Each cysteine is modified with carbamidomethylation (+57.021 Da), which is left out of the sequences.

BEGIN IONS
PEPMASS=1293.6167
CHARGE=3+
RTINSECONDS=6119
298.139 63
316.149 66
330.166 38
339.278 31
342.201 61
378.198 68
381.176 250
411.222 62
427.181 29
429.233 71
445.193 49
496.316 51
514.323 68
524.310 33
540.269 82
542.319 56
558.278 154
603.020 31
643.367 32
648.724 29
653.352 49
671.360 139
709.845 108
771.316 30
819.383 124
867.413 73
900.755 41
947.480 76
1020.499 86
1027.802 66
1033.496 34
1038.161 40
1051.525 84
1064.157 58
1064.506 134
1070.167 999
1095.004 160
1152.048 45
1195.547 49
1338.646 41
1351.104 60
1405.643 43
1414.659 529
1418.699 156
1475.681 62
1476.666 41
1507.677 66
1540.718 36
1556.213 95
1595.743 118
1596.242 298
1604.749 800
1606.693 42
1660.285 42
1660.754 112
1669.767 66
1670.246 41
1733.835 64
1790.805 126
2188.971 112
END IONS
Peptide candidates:
1) LLDSLEPPGEPGPSTSIPENDTVDGREEKPAASDSSGK	good
Modified residues: none | Theoretical neutral mass: 3877.8341 Da | Backbone bonds with an ion: 13 of 37 | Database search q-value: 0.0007 | Source protein: TFG protein (Tfg, Q9Z1A1) | Residues the ladder does not order: L1-D3, G9-E10, P11-I17, P18-D21, T22-D24, G25-E28, P30-D34, S35-K38
Explained peaks: 378.20 y4 | 819.38 y9 | 947.48 y10 | 1418.70 y14 | 709.85 y14^2 | 1733.84 y17 | 867.41 y17^2 | 2188.97 y21 | 1095.00 y21^2 | 1414.66 y28^2 | 1507.68 y30^2 | 1556.21 y31^2 | 1604.75 y32^2 | 342.20 b3 | 429.23 b4 | 542.32 b5 | 671.36 b6 | 1051.53 b10 | 1405.64 y28-H2O^2 | 1595.74 y32-H2O^2 | 1596.24 y32-NH3^2 | 1660.29 y33-H2O^2 | 1660.75 y33-NH3^2 | 411.22 b4-H2O | 524.31 b5-H2O | 653.35 b6-H2O | 514.32 a5 | 643.37 a6 | 298.14 internal-LDS-H2O | 316.15 internal-LDS | 330.17 internal-SLE | 381.18 internal-EPPG | 445.19 internal-DSLE

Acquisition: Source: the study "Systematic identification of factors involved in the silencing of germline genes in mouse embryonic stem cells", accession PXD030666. Species sampled: Mus musculus. Experimental condition: material: embryonic stem cells; genotype: Usp7 knockout; treatment: anti-USP7 immunoprecipitation; extract: USP7 immunoprecipitate. The proteins underwent trypsin digestion. MS used: Q Exactive Plus.